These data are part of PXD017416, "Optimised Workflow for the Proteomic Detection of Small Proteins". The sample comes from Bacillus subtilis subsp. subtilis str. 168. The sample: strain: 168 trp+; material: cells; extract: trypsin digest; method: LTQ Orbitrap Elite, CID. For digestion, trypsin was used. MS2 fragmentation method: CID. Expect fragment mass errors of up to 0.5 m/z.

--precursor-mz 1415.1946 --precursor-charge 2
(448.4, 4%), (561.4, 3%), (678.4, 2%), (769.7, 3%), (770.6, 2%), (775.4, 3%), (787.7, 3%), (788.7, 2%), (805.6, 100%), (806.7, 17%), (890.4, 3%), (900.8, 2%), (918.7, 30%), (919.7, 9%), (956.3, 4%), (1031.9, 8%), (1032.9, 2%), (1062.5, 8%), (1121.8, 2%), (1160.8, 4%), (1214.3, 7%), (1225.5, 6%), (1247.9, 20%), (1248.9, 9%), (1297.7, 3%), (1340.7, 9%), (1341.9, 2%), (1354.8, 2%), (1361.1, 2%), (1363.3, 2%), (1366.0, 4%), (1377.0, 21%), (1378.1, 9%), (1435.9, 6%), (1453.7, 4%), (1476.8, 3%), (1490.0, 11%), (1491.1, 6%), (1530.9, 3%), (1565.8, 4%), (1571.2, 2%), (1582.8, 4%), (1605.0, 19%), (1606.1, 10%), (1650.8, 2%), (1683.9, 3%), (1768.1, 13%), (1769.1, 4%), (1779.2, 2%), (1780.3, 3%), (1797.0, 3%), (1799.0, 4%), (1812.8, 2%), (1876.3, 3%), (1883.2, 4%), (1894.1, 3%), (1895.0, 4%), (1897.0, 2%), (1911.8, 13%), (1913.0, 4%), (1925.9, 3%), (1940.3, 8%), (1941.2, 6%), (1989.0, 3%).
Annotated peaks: 448.4 is y4 | 561.4 is y5 +L | 805.6 is y7 +PF | 918.7 is y8 +I | 1031.9 is y9 +I | 1160.8 is y10 +E | 1247.9 is y11 +S | 1377.0 is y12 +E | 1490.0 is y13 +I | 1605.0 is y14 +D | 1768.1 is y15 +Y | 1883.2 is y16 +D | 1940.3 is y17 +G | 1366.0 is y24^2 | 775.4 is b7 | 890.4 is b8 +D | 1062.5 is b10 +GD | 1225.5 is b11 +Y | 1340.7 is b12 +D | 1453.7 is b13 +I | 1582.8 is b14 +E | 1799.0 is b16 +SE | 1911.8 is b17 +I | 787.7 is y7-18 | 900.8 is y8-18 | 1435.9 is b13-18 | 1565.8 is b14-17 | 1894.1 is b17-18 | 806.7 is y7 M+1 | 919.7 is y8 M+1 | 1032.9 is y9 M+1 | 1248.9 is y11 M+1 | 1341.9 is b12 M+1 | 1378.1 is y12 M+1 | 1491.1 is y13 M+1 | 1606.1 is y14 M+1 | 1769.1 is y15 M+1 | 1913.0 is b17 M+1 | 1941.2 is y17 M+1
Potential peptides:
* VEGVFQDDGDYDIESEIIPFLSTLK, almost certain, 99%
Elemental formula: C128H193N27O45 | Calculated mass: 2828.3644 Da | Error: +3.6 ppm | Intensity explained: 85% | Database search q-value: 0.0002 | From protein: Uncharacterized protein YdjI (ydjI, O34789) | Residues: 53-77 | Species: Bacillus subtilis | Stretches of unproven order: E2-D7, P19-F20, S22-K25